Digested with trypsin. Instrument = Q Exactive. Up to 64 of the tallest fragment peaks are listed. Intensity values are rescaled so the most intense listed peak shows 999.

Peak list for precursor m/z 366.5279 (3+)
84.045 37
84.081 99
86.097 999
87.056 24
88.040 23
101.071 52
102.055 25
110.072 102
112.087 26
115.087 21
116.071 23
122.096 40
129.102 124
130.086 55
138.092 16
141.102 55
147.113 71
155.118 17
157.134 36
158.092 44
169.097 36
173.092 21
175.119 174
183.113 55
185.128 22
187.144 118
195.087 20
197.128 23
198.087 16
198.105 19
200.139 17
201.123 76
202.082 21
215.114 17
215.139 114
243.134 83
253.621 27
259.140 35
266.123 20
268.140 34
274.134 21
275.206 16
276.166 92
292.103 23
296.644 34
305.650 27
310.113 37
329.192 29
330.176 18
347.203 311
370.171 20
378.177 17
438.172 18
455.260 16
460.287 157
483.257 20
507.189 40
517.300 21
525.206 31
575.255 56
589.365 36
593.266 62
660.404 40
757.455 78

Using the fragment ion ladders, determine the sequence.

In neutral form, the 3+ precursor at m/z 366.5279 has a mass of 1096.562 Da.

y series, read from the C-terminus, beginning at water plus a proton (19.018):
y1 175.119: +156.101 = R
y2 276.166: +101.047 = T
y3 347.203: +71.037 = A
y4 460.287: +113.084 = L/I
y6 660.404: +200.117 = maybe L/I + S, or T + V; order not shown
The last y ion falls 437.17 short of MH+, which corresponds to a gap of unknown composition

b series, reading in from the N-terminus, initial value a proton (1.007):
b? 310.113: +309.106 = a gap of unknown composition
b? 438.172: +128.059 = Q
b? 525.206: +87.034 = S

Between the cleavages of b 525.206 and y 460.287, by the precursor mass: 113.08 = L/I

What the steps support is <309.106>QSLLATR; they leave the rest open. Each L may be isoleucine.

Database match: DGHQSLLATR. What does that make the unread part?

DGH weighs 309.107, for the gap of 309.106.
Whole peptide: calculated 1096.563 Da, measured 1096.562.

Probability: 0.99
What each peak is: 84.05 = imm(Q-17) | 86.10 = imm(L/I) | 88.04 = a1 | 101.07 = imm(Q) | 110.07 = imm(H) | 112.09 = imm(R-17) | 157.13 = int LA-28 | 158.09 = y1-17 | 173.09 = int AT | 175.12 = y1 | 183.11 = int SL-18 | 185.13 = int LA | 195.09 = int GH | 201.12 = int SL | 259.14 = y2-17 | 266.12 = int HQ | 276.17 = y2 | 292.10 = b3-18 | 310.11 = b3 | 329.19 = y3-18 | 330.18 = y3-17 | 347.20 = y3 | 438.17 = b4 | 460.29 = y4 | 483.26 = y9-17^2+ | 507.19 = b5-18 | 525.21 = b5 | 660.40 = y6